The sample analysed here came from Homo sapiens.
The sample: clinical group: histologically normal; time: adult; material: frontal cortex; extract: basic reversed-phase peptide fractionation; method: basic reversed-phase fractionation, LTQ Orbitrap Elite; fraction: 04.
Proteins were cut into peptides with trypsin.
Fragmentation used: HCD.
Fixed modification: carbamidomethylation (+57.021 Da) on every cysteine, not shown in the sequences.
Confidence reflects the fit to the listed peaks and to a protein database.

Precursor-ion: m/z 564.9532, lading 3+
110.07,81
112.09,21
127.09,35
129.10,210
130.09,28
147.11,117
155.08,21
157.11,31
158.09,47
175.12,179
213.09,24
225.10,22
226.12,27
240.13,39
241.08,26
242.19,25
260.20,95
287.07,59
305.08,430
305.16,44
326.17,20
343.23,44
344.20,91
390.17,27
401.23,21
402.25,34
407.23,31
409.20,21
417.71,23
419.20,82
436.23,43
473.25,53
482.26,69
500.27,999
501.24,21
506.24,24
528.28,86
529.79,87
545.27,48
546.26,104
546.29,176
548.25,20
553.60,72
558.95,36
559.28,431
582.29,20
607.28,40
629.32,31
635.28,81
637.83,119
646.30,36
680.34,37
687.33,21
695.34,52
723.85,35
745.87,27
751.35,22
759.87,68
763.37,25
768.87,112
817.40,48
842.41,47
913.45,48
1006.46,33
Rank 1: RFDSEKAGDREVQR
Reliability: 99%
Modifications: none
Molecular formula: C69H113N25O25
Calculated monoisotopic mass: 1691.8339 Da
Precursor mass error: +2.3 ppm
Bonds covered: 10 of 13
Species: Homo sapiens
Precursor neutral mass: 1691.838 Da
Order not fixed by the main ion series: G8-D9, R10-E11, V12-Q13
Peak assignments: parent-NH3+++ at 559.28, y1 at 175.12, y11++ at 637.83, y13++ at 768.87, y5++ at 344.20, y9++ at 529.79, b3 at 419.20, b5 at 635.28, b13++ at 759.87, y12++ at 695.34, y8-NH3 at 913.45, y7-NH3 at 842.41, y1-NH3 at 158.09, a5 at 607.28, b11++ at 646.30, parent-H2O+++ at 558.95, y3 at 402.25, b9 at 1006.46, y1-H2O at 157.11, y11-NH3++ at 629.32, b6 at 763.37, b4 at 506.24, b7++ at 417.71, b13-NH3++ at 751.35, b12-NH3++ at 687.33, imm R-NH3 at 112.09